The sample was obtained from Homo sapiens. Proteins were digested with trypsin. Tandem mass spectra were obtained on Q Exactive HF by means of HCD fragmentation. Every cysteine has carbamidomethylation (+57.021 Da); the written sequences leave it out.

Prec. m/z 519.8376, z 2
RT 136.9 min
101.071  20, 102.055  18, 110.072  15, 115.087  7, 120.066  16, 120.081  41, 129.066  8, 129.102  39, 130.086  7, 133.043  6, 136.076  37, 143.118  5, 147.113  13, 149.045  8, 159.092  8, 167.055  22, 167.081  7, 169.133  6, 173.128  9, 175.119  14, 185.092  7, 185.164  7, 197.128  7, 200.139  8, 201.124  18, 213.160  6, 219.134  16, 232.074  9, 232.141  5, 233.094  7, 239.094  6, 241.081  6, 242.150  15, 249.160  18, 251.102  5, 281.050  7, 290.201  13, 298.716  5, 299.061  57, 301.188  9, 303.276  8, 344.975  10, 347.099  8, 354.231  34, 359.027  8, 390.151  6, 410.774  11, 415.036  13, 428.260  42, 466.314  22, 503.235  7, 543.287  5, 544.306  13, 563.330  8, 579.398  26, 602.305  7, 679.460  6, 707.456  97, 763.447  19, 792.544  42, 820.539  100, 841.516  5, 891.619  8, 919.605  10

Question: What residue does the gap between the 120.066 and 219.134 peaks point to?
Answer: Spacing 99.068 -> valine (V), residue mass 99.068.

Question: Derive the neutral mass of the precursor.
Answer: A neutral mass of 1037.661 Da follows from (m/z − 1.00728) × 2.

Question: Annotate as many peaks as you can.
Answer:
| m/z | ion |
|---|---|
| 120.066 | y1 |
| 219.134 | y2 |
| 466.314 | b4 |
| 579.398 | b5 |
| 290.201 | b5 2+ |
| 707.456 | b6 |
| 354.231 | b6 2+ |
| 820.539 | b7 |
| 410.774 | b7 2+ |
| 919.605 | b8 |
| 102.055 | y1-H2O |
| 201.124 | y2-H2O |
| 679.460 | a6 |
| 792.544 | a7 |
| 891.619 | a8 |
| 101.071 | Imm-Q |

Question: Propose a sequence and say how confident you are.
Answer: {"RPLVLQLVT": "confident, 98%"}

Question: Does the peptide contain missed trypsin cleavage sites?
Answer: No missed cleavages.

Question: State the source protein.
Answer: Dynamin-3 (DNM3, Q9UQ16), residues 67 to 75.